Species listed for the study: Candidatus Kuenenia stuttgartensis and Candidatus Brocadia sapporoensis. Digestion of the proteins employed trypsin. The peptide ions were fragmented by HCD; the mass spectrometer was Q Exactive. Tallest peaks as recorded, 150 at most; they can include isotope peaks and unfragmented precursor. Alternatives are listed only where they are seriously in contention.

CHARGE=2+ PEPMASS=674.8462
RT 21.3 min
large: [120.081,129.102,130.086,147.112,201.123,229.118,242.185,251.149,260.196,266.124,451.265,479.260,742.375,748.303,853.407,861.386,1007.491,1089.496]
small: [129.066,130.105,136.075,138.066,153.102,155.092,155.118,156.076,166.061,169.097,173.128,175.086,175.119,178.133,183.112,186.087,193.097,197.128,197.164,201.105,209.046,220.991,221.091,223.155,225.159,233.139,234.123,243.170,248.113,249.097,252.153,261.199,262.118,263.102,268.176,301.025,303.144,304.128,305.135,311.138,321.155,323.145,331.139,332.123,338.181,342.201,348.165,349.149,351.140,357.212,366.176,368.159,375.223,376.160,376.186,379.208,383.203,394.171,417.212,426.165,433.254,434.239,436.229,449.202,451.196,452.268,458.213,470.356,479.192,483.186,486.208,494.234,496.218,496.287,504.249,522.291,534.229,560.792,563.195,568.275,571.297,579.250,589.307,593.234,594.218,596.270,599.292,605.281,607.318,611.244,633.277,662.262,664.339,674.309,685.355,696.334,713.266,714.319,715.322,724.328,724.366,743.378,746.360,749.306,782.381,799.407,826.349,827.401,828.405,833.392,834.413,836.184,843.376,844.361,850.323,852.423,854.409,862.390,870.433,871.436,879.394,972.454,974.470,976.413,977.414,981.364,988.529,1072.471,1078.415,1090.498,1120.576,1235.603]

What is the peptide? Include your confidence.
#1 IDIHQGYFDLK (prob. 0.99)

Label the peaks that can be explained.
immonium F 120.081
y1-H2O 129.102
y1-NH3 130.086
y1-H2O isotope 130.105
immonium Y 136.075
y1 147.112
internal QG 186.087
internal GY-CO 193.097
a2 201.123
internal GY 221.091
internal IH-CO 223.155
b2 229.118
y2-H2O 242.185
y2-NH3 243.170
internal IH 251.149
internal IH isotope 252.153
y2 260.196
y2 isotope 261.199
internal FD 263.102
internal HQ 266.124
internal YF 311.138
internal HQG 323.145
b3 342.201
internal QGY 349.149
y3-H2O 357.212
internal DIH 366.176
internal GYF 368.159
y3 375.223
internal FDL 376.186
internal IHQ 379.208
internal YFD 426.165
internal IHQG 436.229
a4 451.265
a4 isotope 452.268
b4 479.260
internal GYFD 483.186
internal HQGY 486.208
internal DIHQ 494.234
internal QGYF 496.218
y8++ 504.249
y4 522.291
y9++ 560.792
b5-H2O 589.307
b5 607.318
b6 664.339
y5 685.355
y6-H2O 724.366
y6 742.375
y6 isotope 743.378
a7 799.407
b7 827.401
b7 isotope 828.405
y7-H2O 852.423
y7-NH3 853.407
y7-NH3 isotope 854.409
y7 870.433
y7 isotope 871.436
b8 974.470
y8 1007.491
b9-NH3 1072.471
b9 1089.496
b9 isotope 1090.498
y9 1120.576
y10 1235.603

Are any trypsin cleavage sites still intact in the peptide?
Missed cleavages: none.

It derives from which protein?
Putative outer membrane protein (OMP) (KSMBR1_1628, Q1PZX1, Kuenenia stuttgartiensis), residues 216 to 226; it is shared, with other genes numbering 1.